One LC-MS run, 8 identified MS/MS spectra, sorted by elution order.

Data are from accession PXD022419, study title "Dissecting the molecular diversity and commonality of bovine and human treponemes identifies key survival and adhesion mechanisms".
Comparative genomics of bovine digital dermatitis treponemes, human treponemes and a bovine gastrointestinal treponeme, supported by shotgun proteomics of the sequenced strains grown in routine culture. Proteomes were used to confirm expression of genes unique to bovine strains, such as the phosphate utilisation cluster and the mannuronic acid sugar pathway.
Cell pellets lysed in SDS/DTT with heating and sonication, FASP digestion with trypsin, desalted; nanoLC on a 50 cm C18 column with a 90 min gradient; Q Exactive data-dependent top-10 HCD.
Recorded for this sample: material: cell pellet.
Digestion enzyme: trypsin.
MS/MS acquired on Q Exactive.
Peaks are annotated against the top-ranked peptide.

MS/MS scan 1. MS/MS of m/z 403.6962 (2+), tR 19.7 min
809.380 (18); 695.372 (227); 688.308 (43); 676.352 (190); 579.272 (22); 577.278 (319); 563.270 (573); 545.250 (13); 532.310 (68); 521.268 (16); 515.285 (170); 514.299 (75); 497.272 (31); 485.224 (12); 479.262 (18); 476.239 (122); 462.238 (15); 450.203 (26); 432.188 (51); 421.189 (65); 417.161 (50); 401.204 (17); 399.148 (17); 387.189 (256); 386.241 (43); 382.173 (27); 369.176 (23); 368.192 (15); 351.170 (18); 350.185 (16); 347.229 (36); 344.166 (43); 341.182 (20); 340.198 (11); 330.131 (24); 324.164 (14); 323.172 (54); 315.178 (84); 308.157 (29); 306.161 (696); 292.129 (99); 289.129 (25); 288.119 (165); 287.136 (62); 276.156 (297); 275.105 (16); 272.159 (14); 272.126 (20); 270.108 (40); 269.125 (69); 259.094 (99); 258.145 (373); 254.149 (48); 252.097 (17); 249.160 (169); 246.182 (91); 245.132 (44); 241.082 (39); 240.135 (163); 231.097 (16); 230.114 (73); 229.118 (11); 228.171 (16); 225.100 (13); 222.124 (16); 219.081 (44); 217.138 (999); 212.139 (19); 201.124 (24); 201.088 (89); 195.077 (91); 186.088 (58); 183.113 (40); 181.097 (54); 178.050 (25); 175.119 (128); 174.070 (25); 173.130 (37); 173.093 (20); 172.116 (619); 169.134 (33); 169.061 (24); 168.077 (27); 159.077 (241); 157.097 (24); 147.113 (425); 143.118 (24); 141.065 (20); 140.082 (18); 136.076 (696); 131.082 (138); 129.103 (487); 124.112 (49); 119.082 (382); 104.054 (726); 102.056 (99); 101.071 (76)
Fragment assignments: Q immonium (101.071), M immonium (104.054), y1 (175.119), b2 (230.114), b3-H2O (269.125), b3-NH3 (270.108), int GVD (272.126), b3 (287.136), y2 (306.161), y6-H2O^2+ (344.166), b4-H2O (368.192), b4-NH3 (369.176), y3 (421.189), y5 (577.278), y6-NH3 (688.308)
What it could be:
  TQGVDMR [95%]

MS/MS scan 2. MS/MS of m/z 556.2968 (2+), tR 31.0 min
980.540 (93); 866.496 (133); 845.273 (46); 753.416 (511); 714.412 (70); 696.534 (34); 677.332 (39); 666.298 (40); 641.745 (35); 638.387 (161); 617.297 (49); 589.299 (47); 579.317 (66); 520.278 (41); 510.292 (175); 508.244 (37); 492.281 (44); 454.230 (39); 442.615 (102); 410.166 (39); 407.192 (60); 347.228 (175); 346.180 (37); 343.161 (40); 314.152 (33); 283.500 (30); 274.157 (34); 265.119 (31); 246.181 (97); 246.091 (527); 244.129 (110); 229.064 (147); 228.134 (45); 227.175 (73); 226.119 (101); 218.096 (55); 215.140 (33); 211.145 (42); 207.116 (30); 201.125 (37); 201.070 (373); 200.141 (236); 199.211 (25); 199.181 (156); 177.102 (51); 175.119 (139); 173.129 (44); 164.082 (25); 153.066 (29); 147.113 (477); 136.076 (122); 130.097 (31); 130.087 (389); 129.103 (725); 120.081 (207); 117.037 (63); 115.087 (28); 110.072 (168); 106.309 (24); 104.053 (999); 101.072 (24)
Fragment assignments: M immonium (104.053), y1-H2O (129.103), y1-NH3 (130.087), Y immonium (136.076), y1 (147.113), int TV-CO (173.129), int NI-CO (200.141), int TV (201.125), a2 (218.096), int NI (228.134), b2-NH3 (229.064), int DK (244.129), b2 (246.091), y2 (246.181), int YT (265.119), int NID (343.161), y3 (347.228), int DKY (407.192), y4-H2O (492.281), y4 (510.292), int IDKY (520.278), y5 (638.387), y6 (753.416), y7 (866.496), y8 (980.540)
What it could be:
  MNIDKYTVK [99%]

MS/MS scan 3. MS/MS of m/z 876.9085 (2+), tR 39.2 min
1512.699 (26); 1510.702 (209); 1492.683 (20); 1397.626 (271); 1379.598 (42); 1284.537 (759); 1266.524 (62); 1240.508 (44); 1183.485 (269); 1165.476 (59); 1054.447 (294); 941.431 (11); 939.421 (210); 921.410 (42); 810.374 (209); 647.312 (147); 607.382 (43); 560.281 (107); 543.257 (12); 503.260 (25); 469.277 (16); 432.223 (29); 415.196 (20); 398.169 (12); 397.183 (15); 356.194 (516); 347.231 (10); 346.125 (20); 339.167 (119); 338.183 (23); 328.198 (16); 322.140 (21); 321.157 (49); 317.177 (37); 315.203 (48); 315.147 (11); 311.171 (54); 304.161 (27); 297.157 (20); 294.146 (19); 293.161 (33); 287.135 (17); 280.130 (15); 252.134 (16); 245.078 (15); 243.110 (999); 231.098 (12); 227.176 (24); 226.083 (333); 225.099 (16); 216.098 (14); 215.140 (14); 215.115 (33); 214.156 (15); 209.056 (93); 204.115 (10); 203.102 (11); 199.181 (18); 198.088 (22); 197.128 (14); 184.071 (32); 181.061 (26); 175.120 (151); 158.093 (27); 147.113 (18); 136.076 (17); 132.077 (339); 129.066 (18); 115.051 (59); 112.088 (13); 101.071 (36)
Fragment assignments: Q immonium (101.071), R-NH3 immonium (112.088), int GA (129.066), Y immonium (136.076), y1-NH3 (158.093), y1 (175.120), int LT-H2O (197.128), int SGA-H2O (198.088), int LL-CO (199.181), int TE-CO (203.102), a2 (215.115), int LT (215.140), int SGA (216.098), b2-H2O (225.099), b2-NH3 (226.083), int LL (227.176), int TE (231.098), b2 (243.110), int ED (245.078), y2-NH3 (287.135), y2 (304.161), a3 (328.198), b3-H2O (338.183), b3-NH3 (339.167), int TED (346.125), b3 (356.194), y7-NH3^2+ (397.183), y3-NH3 (415.196), y3 (432.223), b4 (469.277), y4 (503.260), y5-NH3 (543.257), y5 (560.281), y6 (647.312), y7 (810.374), y8-H2O (921.410), y8 (939.421), y9 (1054.447), y10-H2O (1165.476), y10 (1183.485), y11-H2O (1266.524), y11 (1284.537), y12-H2O (1379.598), y12 (1397.626), y13-H2O (1492.683), y13 (1510.702)
What it could be:
  NQLLTEDEYSGAQER [99%]

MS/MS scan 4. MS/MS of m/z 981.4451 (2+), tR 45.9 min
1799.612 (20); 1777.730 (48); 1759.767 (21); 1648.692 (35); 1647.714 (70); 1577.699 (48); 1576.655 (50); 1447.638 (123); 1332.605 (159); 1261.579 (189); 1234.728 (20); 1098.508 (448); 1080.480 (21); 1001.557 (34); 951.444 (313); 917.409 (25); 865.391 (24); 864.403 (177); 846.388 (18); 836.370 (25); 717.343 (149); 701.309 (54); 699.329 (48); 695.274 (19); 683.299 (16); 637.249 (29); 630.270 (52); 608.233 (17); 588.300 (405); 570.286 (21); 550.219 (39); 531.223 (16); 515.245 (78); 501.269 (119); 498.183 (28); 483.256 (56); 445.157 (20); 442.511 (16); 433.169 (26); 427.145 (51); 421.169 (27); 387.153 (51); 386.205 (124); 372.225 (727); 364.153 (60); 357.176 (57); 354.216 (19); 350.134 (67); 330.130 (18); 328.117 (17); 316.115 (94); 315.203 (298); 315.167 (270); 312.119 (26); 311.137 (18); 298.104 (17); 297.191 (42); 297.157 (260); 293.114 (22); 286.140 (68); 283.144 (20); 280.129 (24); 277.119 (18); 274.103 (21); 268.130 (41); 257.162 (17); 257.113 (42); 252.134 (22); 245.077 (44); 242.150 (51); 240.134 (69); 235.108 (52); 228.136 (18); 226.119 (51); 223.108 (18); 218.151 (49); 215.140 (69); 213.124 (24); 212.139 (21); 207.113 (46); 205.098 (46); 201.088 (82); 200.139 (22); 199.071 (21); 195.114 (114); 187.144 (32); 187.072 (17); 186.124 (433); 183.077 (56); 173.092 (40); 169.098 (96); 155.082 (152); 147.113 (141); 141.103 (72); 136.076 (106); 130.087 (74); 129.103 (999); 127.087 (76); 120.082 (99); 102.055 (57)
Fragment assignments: E immonium (102.055), F immonium (120.082), int GP-CO (127.087), y1-H2O (129.103), y1-NH3 (130.087), Y immonium (136.076), y1 (147.113), int GP (155.082), b2-NH3 (169.098), int EA-CO (173.092), int EA-H2O (183.077), b2 (186.124), int DA (187.072), y2-H2O (200.139), int EA (201.088), int AY-CO (207.113), y2 (218.151), int GPA (226.119), int AY (235.108), int ED (245.077), int SEG (274.103), int FE (277.119), int YF-CO (283.144), b3-H2O (297.157), y3-H2O (297.191), int AED-H2O (298.104), int YF (311.137), int EAE-H2O (312.119), b3 (315.167), y3 (315.203), int AED (316.115), int EAE (330.130), int DAY (350.134), y4-H2O (354.216), int SFE (364.153), y4 (372.225), b4 (386.205), int AEDA (387.153), int EAED (445.157), y5-H2O (483.256), y5 (501.269), b5 (515.245), y6-H2O (570.286), y6 (588.300), b6 (630.270), b7-H2O (683.299), y7-H2O (699.329), b7 (701.309), y7 (717.343), y8-H2O (846.388), y8 (864.403), y9 (951.444), b10-H2O (1080.480), y10 (1098.508), y11 (1261.579), y12 (1332.605), y13 (1447.638), y14 (1576.655), y15 (1647.714)
What it could be:
  GKEAEDAYFSFESEGPAK [99%]

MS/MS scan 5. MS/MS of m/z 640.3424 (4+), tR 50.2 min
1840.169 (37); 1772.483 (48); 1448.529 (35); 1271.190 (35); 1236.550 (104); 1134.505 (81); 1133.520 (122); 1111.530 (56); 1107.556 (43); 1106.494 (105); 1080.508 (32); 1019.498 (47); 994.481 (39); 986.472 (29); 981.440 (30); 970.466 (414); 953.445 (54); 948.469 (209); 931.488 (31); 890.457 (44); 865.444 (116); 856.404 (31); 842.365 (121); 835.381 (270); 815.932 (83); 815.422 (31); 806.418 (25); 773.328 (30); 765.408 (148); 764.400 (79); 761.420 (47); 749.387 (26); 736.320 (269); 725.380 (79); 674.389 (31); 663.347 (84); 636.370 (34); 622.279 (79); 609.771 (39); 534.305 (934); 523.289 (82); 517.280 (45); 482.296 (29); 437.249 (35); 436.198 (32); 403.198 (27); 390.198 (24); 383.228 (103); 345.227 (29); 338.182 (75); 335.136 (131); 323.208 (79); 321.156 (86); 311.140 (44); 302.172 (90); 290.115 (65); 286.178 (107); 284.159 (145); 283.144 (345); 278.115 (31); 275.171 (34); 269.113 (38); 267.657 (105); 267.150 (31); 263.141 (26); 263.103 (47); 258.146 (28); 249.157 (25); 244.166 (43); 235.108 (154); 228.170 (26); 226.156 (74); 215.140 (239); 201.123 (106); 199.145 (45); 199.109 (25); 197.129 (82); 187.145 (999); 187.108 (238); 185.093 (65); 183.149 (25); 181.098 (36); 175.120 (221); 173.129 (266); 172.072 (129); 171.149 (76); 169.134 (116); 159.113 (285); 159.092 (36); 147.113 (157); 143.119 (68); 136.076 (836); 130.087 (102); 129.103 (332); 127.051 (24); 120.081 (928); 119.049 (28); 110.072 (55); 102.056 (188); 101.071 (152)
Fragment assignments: E immonium (102.056), Y immonium (136.076), y1 (175.120), a2 (187.145), b2-H2O (197.129), b2 (215.140), y4^2+ (267.657), b3-H2O (284.159), int SVV (286.178), b3 (302.172), y2-NH3 (321.156), int PPK (323.208), y2 (338.182), b4-H2O (383.228), y3 (437.249), b5-H2O (482.296), y4-NH3 (517.280), int PPKAE (523.289), y4 (534.305), int PPKAEI (636.370), y5 (663.347), y6 (764.400), y14-H2O^2+ (806.418), y14^2+ (815.422), y7 (865.444), y8 (994.481), y9 (1107.556)
What it could be:
  TLSVVVDNTPPKAEIETTEPVYR [99%]

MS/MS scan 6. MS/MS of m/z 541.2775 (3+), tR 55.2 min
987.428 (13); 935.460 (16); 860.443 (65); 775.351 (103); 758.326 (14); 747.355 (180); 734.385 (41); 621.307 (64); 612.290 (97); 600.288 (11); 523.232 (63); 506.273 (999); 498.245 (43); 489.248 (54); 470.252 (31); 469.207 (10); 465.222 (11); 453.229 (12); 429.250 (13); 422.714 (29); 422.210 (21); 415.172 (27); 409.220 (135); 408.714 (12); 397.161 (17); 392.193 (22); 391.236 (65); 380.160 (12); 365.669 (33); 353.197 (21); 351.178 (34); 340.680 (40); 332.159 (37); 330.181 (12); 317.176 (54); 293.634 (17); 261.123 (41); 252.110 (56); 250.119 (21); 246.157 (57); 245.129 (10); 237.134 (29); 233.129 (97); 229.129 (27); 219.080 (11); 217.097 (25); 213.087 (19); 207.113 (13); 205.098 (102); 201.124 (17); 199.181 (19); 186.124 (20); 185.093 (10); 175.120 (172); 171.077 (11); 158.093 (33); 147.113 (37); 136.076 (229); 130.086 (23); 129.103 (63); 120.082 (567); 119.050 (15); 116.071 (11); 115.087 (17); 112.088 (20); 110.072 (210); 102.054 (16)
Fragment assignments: H immonium (110.072), R-NH3 immonium (112.088), F immonium (120.082), Y immonium (136.076), y1-NH3 (158.093), y1 (175.120), int DP-CO (185.093), int DP (213.087), y2-NH3 (229.129), int PY-CO (233.129), int VH (237.134), y4-NH3^2+ (245.129), y2 (246.157), int HN (252.110), int PY (261.123), int PYA (332.159), int NVH (351.178), y3-NH3 (392.193), y3 (409.220), int HNY (415.172), int NVHN (465.222), a4 (470.252), y4-NH3 (489.248), b4 (498.245), y4 (506.273), b5 (612.290), y6 (734.385), a6 (747.355), b6-NH3 (758.326), b6 (775.351)
What it could be:
  FNVHNYLLDPYAR [99%]

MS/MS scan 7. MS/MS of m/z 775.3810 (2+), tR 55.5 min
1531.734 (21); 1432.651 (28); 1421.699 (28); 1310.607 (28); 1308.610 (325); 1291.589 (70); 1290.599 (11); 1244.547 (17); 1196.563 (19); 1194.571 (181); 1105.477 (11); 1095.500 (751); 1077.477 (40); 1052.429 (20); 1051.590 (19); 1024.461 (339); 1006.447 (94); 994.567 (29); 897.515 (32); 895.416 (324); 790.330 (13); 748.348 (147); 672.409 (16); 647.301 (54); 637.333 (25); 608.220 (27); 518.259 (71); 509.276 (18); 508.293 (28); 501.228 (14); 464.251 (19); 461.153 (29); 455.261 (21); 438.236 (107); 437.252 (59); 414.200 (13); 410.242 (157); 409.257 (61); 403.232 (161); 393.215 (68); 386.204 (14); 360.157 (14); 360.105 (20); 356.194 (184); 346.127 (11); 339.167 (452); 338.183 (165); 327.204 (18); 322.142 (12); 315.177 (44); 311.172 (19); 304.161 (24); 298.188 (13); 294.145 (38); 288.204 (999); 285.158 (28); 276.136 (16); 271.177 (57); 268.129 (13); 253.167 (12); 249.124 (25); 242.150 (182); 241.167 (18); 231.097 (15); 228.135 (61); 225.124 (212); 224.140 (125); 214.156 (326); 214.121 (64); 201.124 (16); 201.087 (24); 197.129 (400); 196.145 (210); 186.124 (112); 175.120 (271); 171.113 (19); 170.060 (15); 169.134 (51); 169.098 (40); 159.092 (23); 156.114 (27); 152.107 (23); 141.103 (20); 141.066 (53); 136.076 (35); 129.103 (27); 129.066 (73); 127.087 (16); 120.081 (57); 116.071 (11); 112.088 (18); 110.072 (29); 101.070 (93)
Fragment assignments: a1 (101.070), R-NH3 immonium (112.088), F immonium (120.081), int VA (171.113), y1 (175.120), int NV-CO (186.124), int AE (201.087), int NV (214.121), a2 (214.156), b2-H2O (224.140), b2-NH3 (225.124), int LN (228.135), int TE (231.097), b2 (242.150), int FT (249.124), y2-NH3 (271.177), int NVA (285.158), y2 (288.204), int LNV (327.204), b3-H2O (338.183), b3-NH3 (339.167), int TED (346.127), b3 (356.194), int EDD (360.105), y3-NH3 (386.204), y3 (403.232), int NVAE (414.200), b4-H2O (437.252), b4-NH3 (438.236), b4 (455.261), int TEDD (461.153), y4-NH3 (501.228), b5-H2O (508.293), b5-NH3 (509.276), y4 (518.259), b6-H2O (637.333), y5 (647.301), y6 (748.348), y7 (895.416), y8-H2O (1006.447), y8 (1024.461), y9 (1095.500), y10 (1194.571), b11-H2O (1244.547), y11-H2O (1290.599), y11-NH3 (1291.589), y11 (1308.610), y12 (1421.699)
What it could be:
  QLNVAEFTEDDIR [99%]
Probably mixed in: DAYGAHVTVITM[+15.9949]GPPQAEAILR (3+, m/z 776.07): y6 (672.409), y8 (897.515), y9 (994.567), y10 (1051.590)

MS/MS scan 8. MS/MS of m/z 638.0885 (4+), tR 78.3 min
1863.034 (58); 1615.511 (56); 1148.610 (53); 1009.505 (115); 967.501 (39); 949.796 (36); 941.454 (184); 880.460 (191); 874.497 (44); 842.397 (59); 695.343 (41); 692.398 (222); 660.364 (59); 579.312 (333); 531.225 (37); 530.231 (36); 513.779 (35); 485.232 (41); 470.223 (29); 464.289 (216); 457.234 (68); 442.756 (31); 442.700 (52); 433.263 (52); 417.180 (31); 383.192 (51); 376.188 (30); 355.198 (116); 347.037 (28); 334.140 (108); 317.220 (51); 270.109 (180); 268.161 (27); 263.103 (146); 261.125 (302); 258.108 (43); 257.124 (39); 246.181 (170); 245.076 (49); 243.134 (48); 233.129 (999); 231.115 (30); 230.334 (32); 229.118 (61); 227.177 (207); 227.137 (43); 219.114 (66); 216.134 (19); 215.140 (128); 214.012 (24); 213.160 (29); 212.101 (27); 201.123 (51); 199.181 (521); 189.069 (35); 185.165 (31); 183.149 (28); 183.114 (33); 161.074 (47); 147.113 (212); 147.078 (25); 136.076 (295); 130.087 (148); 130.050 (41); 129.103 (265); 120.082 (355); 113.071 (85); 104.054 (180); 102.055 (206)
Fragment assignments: E immonium (102.055), M immonium (104.054), F immonium (120.082), y1-H2O (129.103), y1-NH3 (130.087), Y immonium (136.076), y1 (147.113), int GM-CO (161.074), int IS-H2O (183.114), int VI-CO (185.165), int GM (189.069), a2 (199.181), int IS (201.123), int VI (213.160), int IE-CO (215.140), int SK (216.134), int FA (219.114), b2 (227.177), int DI (229.118), int PY-CO (233.129), int IE (243.134), int DE (245.076), y2 (246.181), int PY (261.125), int DF (263.103), int PGD (270.109), y3 (317.220), int DFA (334.140), int IDF (376.188), int PGDI (383.192), int GMID (417.180), int DEVI (457.234), y4 (464.289), int PGDIS (470.223), y5 (579.312), y6 (692.398), y8 (880.460), y9 (1009.505)
What it could be:
  ILPYPGDISKDEVIEGMIDFAVK [90%]